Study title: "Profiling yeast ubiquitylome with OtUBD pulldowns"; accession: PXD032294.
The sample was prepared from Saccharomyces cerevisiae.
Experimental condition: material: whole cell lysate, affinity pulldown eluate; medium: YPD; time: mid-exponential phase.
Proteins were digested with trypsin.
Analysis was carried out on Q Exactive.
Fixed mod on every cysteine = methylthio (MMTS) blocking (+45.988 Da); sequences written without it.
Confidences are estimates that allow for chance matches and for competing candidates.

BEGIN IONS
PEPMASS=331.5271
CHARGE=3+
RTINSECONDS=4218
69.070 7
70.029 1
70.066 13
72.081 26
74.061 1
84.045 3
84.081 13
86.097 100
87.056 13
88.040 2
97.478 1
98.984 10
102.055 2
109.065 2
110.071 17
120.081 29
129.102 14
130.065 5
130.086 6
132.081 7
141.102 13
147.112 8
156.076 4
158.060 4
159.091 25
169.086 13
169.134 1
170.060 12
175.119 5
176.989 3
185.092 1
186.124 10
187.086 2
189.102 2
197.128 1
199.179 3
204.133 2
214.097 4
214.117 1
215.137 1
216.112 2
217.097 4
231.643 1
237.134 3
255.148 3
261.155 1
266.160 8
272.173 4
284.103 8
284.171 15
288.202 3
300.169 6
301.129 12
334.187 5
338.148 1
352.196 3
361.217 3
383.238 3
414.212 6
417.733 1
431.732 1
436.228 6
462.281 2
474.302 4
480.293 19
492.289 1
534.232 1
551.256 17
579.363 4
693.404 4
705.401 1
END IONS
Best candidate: IWNVPVHK
Confidence: near certain, 99%
PTMs: none
Chemical formula: C48H73N13O10
Precursor mass error: -0.9 ppm
Explained intensity: 63%
Cleavages seen: 6 of 7
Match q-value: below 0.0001
Source protein: Sterol O-acyltransferase 1 (ARE1, P25628)
Species: Saccharomyces cerevisiae
Stretches of unproven order: I1-W2
Fragment ions:
m/z 86.097: L/I immonium
m/z 72.081: V immonium
m/z 159.091: W immonium
m/z 480.293: y4
m/z 110.071: H immonium
m/z 284.171: y2
m/z 129.102: y1-H2O
m/z 84.081: K-NH3 immonium
m/z 70.066: P immonium
m/z 87.056: N immonium
m/z 301.129: int WN
m/z 186.124: int NV-CO
m/z 147.112: y1
m/z 266.160: y2-H2O
m/z 130.086: y1-NH3
m/z 414.212: b3
m/z 300.169: b2
m/z 334.187: int PVH
m/z 579.363: y5
m/z 272.173: a2
m/z 693.404: y6
m/z 383.238: y3
m/z 237.134: int VH
m/z 462.281: y4-H2O
m/z 74.061: y1++
m/z 431.732: y7-NH3++
m/z 197.128: int VP
m/z 214.117: int NV
m/z 169.134: int VP-CO